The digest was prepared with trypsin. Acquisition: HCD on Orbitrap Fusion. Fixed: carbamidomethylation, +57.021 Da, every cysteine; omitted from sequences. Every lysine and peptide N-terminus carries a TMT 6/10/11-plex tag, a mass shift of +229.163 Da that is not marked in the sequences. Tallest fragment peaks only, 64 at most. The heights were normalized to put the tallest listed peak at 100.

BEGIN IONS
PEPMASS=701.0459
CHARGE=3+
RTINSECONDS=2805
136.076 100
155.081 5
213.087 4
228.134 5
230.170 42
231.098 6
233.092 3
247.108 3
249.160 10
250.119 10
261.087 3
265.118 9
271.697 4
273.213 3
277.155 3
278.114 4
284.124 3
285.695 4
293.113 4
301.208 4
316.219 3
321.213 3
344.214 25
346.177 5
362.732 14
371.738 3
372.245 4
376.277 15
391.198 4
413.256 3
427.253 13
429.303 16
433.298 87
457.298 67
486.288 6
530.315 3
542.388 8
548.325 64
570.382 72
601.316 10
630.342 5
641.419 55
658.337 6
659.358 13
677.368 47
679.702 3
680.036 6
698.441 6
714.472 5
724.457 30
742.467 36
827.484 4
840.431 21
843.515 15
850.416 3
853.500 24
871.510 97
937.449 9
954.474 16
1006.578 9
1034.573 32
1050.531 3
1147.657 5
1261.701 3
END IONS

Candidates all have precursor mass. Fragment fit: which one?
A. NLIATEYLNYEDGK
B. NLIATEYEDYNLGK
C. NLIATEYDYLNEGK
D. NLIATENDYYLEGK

NLIATEYLNYEDGK, labeled A. Match counts for b and y ions: 15 for A, 9 for B, 9 for C and 8 for D.

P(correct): 0.99
Matched peaks:
- imm. Y, 136.08
- b6, 871.51
- y2, 433.30
- b3, 570.38
- b2, 457.30
- y3, 548.33
- b4, 641.42
- y4, 677.37
- intact tag, 230.17
- b5, 742.47
- b7, 1034.57
- b5-H2O, 724.46
- b1, 344.21
- b6-H2O, 853.50
- y5, 840.43
- y6, 954.47
- a2, 429.30
- a6, 843.52
- y1, 376.28
- y4-H2O, 659.36
- internal NY-CO, 250.12
- internal YL-CO, 249.16
- y6-NH3, 937.45
- internal EY-CO, 265.12
- a7, 1006.58
- a3, 542.39
- internal TE, 231.10
- internal LN, 228.13
- b8, 1147.66
- a5, 714.47
- internal EY, 293.11
- internal YLN, 391.20
- internal TE-H2O, 213.09
- internal NY, 278.11
- y3-H2O, 530.32
- internal YL, 277.16
- y7-NH3, 1050.53
- a1, 316.22
- b9, 1261.70